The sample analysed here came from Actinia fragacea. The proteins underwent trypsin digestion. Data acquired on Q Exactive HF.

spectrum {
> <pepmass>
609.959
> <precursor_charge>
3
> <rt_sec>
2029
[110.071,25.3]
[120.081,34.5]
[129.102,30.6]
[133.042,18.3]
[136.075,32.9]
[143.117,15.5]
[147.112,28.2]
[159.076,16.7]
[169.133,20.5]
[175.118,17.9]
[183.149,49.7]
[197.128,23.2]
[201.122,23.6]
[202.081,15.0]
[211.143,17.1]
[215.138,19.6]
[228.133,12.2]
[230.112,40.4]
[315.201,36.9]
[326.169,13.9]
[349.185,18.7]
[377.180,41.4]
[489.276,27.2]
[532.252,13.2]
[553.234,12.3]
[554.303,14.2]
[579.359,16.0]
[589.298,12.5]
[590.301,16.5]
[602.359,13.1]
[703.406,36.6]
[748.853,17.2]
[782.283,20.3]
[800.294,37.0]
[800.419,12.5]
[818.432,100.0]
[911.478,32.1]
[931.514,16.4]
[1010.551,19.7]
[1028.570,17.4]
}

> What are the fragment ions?
y1 +R = 175.118, y4 +NSI = 489.276, y5 +I = 602.359, y6 +T = 703.406, y7 +D = 818.432, y8 +I = 931.514, y9 +P = 1028.570, b5 = 553.234, b7 +SC(cam) = 800.294, y7-H2O = 800.419, y9-H2O = 1010.551, b7-H2O = 782.283, PID internal = 326.169, imm. H = 110.071, imm. C(cam) = 133.042

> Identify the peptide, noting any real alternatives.
* ESHAQSC(cam)PIDTINSIR - 99%

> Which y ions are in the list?
y1, y4, y5, y6, y7, y8 and y9.

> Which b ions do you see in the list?
b5 and b7.

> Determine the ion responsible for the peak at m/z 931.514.
The ion y8 accounts for m/z 931.514: the last 8 residues (IDTINSIR), charge 1+.

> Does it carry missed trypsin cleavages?
There are none.